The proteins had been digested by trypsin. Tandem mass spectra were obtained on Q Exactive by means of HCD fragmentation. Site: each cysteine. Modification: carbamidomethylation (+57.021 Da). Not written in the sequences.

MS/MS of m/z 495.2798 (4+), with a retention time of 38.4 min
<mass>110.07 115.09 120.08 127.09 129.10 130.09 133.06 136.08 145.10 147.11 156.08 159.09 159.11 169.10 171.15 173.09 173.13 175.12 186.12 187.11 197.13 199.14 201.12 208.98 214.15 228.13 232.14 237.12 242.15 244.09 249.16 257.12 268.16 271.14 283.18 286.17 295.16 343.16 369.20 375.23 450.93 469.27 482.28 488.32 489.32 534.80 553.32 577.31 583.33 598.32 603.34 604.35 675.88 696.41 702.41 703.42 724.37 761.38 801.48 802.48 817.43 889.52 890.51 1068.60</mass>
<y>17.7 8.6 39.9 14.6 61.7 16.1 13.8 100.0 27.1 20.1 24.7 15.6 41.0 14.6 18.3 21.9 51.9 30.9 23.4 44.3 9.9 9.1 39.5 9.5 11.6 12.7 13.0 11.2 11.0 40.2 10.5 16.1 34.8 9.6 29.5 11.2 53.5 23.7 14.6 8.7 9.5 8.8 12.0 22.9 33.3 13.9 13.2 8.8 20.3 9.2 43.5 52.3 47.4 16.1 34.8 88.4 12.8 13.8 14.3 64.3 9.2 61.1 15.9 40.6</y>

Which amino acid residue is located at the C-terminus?
Arginine, written R.

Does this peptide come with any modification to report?
None.

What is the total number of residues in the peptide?
Residues: 18.

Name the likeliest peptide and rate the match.
1) ATVDQLPGKPFQLTLHGR: firm, 99%

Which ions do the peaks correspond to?
675.88: y12++
1068.60: y9
120.08: Imm-F
175.12: y1
145.10: a2
173.09: b2
583.33: y5
110.07: Imm-H
696.41: y6
369.20: y3
534.80: y9++
232.14: y2
482.28: y4
450.93: y12+++